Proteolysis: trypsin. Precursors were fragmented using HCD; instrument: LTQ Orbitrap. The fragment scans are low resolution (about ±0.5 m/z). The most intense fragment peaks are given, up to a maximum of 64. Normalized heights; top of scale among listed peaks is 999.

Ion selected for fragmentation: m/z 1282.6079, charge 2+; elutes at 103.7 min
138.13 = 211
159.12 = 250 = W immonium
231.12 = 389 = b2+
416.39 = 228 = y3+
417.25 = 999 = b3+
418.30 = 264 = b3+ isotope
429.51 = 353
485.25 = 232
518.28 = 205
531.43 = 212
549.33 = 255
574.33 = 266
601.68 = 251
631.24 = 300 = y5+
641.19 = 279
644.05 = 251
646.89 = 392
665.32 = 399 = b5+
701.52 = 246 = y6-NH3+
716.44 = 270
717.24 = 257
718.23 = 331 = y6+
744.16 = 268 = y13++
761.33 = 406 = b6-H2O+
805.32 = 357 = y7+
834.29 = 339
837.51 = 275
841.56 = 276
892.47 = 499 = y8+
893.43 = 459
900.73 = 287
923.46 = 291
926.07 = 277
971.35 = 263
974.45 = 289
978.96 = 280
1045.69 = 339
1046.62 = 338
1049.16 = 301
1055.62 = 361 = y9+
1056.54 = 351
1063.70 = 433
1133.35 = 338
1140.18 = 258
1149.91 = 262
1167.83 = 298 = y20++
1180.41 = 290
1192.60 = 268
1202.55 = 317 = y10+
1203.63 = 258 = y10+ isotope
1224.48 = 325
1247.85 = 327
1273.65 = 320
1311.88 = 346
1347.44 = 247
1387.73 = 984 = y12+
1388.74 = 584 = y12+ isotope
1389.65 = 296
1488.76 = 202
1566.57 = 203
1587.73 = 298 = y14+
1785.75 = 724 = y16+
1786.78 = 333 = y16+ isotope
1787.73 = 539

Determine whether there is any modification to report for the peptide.
No.

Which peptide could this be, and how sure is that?
1. TEWFTNPTTVNAFYSSSTNQIR, probability 0.99

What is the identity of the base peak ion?
Ion: b3+. m/z: 417.25. Corresponds to the first 3 residues (TEW), charge 1+.

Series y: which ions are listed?
y3, y5, y6, y7, y8, y9, y10, y12, y13, y14, y16 and y20.